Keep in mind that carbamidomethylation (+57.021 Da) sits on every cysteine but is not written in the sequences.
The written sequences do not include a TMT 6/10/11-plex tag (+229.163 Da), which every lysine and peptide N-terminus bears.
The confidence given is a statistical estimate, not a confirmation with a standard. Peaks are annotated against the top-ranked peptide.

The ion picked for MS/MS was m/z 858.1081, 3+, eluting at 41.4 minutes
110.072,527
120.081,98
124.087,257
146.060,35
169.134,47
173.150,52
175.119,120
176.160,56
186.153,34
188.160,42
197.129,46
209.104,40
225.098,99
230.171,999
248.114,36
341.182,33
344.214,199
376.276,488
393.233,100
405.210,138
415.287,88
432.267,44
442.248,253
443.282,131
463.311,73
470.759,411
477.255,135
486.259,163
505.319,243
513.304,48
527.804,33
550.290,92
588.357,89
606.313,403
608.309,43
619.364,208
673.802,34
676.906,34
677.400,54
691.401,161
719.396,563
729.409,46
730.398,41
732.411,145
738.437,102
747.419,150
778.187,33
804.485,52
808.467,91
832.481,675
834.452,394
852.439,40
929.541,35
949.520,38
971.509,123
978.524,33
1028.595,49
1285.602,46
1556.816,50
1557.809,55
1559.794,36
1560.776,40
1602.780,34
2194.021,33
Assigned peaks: H immonium at 110.072 | int. PV-CO at 169.134 | int. PV at 197.129 | int. AH at 209.104 | int. HS at 225.098 | whole tag at 230.171 | int. PVGS at 341.182 | b1 at 344.214 | y1 at 376.276 | a2 at 415.287 | b2 at 443.282 | y6-H2O++ at 477.255 | y6++ at 486.259 | y2 at 505.319 | y8++ at 550.290 | b3 at 606.313 | y3 at 619.364 | a4 at 691.401 | b4 at 719.396 | y4-H2O at 729.409 | y4-NH3 at 730.398 | y4 at 747.419 | a5 at 804.485 | b5 at 832.481 | y5 at 834.452 | p-NH3+++ at 852.439 | b6 at 929.541 | y6 at 971.509 | b7 at 1028.595
Suggested sequence: NVM[+31.9898]LLPVGSADDGAHSQNEK (very likely, 90%)
Modified residues: dioxidation on M3
Molecular formula: C102[13C]8H180N28[15N]2O38S
Calculated monoisotopic mass: 2571.3005 Da
Intensity explained: 69%
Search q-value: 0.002
Protein: Cytosolic non-specific dipeptidase (Cndp2, Q9D1A2)
Location: 431-450
Organism: Mus musculus

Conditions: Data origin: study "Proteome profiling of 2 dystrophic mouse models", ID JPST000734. Organism: Mus musculus. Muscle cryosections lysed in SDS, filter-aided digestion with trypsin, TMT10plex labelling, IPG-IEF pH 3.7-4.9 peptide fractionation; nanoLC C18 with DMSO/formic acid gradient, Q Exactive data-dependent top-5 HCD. Sample details: strain: C57BL/6 background; material: tibialis anterior muscle; health: mixed: healthy and Duchenne muscular dystrophy models; time: 80 weeks of age; multiplexed genotypes: wild type, mdx, mdx52 (3 mice each); fraction: IEF fraction 51. The digesting enzyme was trypsin. Instrument and fragmentation method: Q Exactive, HCD.